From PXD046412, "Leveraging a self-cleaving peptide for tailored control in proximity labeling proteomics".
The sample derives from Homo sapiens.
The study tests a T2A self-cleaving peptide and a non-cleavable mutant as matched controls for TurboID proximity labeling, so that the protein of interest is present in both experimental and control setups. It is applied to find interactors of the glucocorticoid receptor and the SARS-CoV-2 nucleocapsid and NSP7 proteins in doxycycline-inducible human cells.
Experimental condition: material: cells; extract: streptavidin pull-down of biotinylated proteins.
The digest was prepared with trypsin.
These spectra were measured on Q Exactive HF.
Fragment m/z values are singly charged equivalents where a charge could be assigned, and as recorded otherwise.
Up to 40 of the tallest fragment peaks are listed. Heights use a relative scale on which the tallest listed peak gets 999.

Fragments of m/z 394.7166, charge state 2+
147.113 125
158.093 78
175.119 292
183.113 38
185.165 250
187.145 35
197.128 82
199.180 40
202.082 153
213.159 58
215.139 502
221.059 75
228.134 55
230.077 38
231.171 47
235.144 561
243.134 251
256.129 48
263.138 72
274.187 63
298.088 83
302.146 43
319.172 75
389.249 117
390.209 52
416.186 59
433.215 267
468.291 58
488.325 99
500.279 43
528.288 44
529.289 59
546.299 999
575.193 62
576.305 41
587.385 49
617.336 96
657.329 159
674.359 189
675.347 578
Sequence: LELNSGR, probability 0.99
Modified residues: none | Elemental formula: C32H57N11O12 | Precursor mass error: -0.2 ppm | Share of listed intensity explained: 59% | Cleavages seen: 5 of 6 | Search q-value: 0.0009 | Species: Homo sapiens | Neutral mass: 787.419 Da
Ion assignments: 158.093 [y1-NH3]; 175.119 [y1]; 202.082 [internal-NS]; 215.139 [a2]; 228.134 [internal-LN]; 243.134 [b2]; 302.146 [y3-NH3]; 319.172 [y3]; 416.186 [y4-NH3]; 433.215 [y4]; 528.288 [y5-H2O]; 546.299 [y5]; 657.329 [y6-H2O]; 675.347 [y6]